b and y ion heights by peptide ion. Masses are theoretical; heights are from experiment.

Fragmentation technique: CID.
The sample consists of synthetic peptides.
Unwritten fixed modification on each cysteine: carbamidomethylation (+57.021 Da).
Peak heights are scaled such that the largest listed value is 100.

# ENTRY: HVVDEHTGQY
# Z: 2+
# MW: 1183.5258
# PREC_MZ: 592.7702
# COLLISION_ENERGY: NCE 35
# Peak m/z,RA,annotation
182.081,0.6,y1
237.135,40.5,b2
310.140,2.8,y2
336.203,4.3,b3
359.169,1.7,b6++
367.161,2.1,y3
409.693,5.4,b7++
425.172,0.1,y7++
438.204,4.9,b8++
451.230,27.6,b4
468.209,9.8,y4
502.233,100.0,b9++
524.241,0.7,y9++
580.273,4.7,b5
605.268,4.9,y5
717.331,23.8,b6
734.310,20.2,y6
818.379,9.3,b7
849.337,12.5,y7
875.401,6.9,b8
948.406,87.8,y8
1003.459,0.7,b9
1047.474,14.5,y9

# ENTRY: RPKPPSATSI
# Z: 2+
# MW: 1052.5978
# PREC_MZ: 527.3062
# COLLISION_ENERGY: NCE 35
# Peak m/z,RA,annotation
219.134,15.0,y2
254.161,85.9,b2
288.684,0.6,b5++
320.182,5.8,y3
332.200,2.4,b6++
367.719,14.2,b7++
382.256,48.6,b3
391.219,5.9,y4
400.729,23.5,y8++
418.243,57.2,b8++
449.256,2.1,y9++
461.759,100.0,b9++
478.251,3.7,y5
479.309,4.9,b4
575.304,5.8,y6
576.362,5.1,b5
663.394,6.9,b6
672.356,58.7,y7
734.431,32.9,b7
800.451,34.5,y8
835.478,16.9,b8
897.504,15.8,y9
922.510,2.9,b9

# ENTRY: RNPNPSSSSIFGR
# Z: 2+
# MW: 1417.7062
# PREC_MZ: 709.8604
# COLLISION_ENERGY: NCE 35
# Peak m/z,RA,annotation
232.140,2.9,y2
271.151,12.4,b2
333.670,1.0,b6++
333.682,1.0,y6++
368.204,6.9,b3
377.186,1.0,b7++
377.198,1.0,y7++
379.209,6.2,y3
464.218,0.6,b9++
469.241,3.1,y9++
482.247,26.8,b4
492.293,4.6,y4
526.262,1.4,y10++
574.788,3.0,y11++
579.300,9.0,b5
579.325,9.0,y5
594.294,2.4,b11++
622.805,2.1,b12++
631.810,2.5,y12++
666.332,15.4,b6
666.357,15.4,y6
753.364,12.6,b7
753.389,12.6,y7
840.396,10.9,b8
840.421,10.9,y8
927.428,17.2,b9
937.474,50.1,y9
1040.512,38.7,b10
1051.517,4.2,y10
1148.569,100.0,y11
1187.580,15.4,b11
1244.602,24.4,b12
1262.612,59.2,y12

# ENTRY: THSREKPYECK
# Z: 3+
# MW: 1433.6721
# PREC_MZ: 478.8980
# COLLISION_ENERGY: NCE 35
# Peak m/z,RA,annotation
147.113,1.6,y1
239.114,24.1,b2
241.627,0.4,b4++
300.128,0.7,y4++
306.148,1.9,b5++
307.143,28.9,y2
326.146,1.2,b3
348.655,40.6,y5++
370.196,36.2,b6++
412.702,3.4,y6++
418.722,7.1,b7++
436.186,9.3,y3
482.247,1.1,b4
500.254,3.7,b8++
564.775,44.2,b9++
598.790,100.0,y9++
599.249,100.0,y4
611.290,4.8,b5
644.791,19.0,b10++
667.320,6.5,y10++
696.302,37.0,y5
739.385,20.9,b6
824.397,1.8,y6
836.437,0.2,b7
953.440,0.4,y7
999.501,0.1,b8
1128.543,0.1,b9

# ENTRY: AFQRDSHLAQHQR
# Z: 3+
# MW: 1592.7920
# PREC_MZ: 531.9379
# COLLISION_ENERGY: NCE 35
# Peak m/z,RA,annotation
175.119,3.6,y1
219.113,2.2,b2
220.622,2.3,y3++
284.651,0.2,y4++
303.178,9.6,y2
309.653,0.6,b5++
320.170,8.6,y5++
347.171,0.6,b3
376.712,23.7,y6++
421.699,37.3,b7++
440.236,24.5,y3
445.241,2.8,y7++
478.241,46.7,b8++
488.757,100.0,y8++
503.272,5.7,b4
513.759,57.3,b9++
546.271,3.2,y9++
568.295,33.1,y4
577.789,13.5,b10++
618.299,74.7,b5
639.332,71.0,y5
646.318,11.5,b11++
688.351,13.2,y11++
705.331,7.3,b6
710.347,10.0,b12++
752.416,26.1,y6
761.885,1.8,y12++
842.390,24.8,b7
889.475,1.0,y7
955.474,1.3,b8
976.507,0.3,y8
1026.512,0.9,b9
1154.570,0.9,b10
1291.629,0.2,b11